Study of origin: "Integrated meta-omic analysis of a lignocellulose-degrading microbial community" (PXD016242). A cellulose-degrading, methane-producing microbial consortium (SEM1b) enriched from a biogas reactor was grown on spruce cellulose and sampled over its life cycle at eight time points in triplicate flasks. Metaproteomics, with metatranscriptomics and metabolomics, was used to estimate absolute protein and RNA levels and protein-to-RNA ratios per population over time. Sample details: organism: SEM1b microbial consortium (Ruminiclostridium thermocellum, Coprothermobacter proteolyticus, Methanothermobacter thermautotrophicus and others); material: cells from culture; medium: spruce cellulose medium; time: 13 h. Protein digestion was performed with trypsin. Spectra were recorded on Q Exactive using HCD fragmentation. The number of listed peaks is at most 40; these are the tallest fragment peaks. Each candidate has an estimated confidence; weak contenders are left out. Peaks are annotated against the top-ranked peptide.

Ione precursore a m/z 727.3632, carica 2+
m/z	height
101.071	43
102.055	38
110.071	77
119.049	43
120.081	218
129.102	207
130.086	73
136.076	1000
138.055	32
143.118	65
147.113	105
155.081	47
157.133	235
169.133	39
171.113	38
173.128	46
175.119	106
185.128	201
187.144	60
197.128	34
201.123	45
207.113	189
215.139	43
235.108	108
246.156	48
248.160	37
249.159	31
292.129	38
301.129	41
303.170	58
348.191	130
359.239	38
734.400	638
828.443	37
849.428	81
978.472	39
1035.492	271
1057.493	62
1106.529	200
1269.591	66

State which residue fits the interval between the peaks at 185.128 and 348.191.
The interval measures 163.063 and matches tyrosine (Y), residue mass 163.063.

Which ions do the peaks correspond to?
y1 +R = 175.119, y2 +A = 246.156, y3 +L = 359.239, y6 +PMF = 734.400, y7 +D = 849.428, y8 +E = 978.472, y9 +G = 1035.492, y10 +A = 1106.529, y11 +Y = 1269.591, b2 +AL = 185.128, b3 +Y = 348.191, a2 = 157.133, int. YA-CO = 207.113, int. YA = 235.108, int. YAG = 292.129, immonium E = 102.055, immonium F = 120.081, immonium Y = 136.076

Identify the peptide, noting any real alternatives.
ALYAGEDPMFLAR
Probability: 99%

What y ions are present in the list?
y1, y2, y3, y6, y7, y8, y9, y10 and y11.

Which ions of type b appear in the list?
b2 and b3.

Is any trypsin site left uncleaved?
No missed sites.

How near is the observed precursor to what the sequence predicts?
That is an error of +3.2 ppm, since the calculated m/z is 727.3608.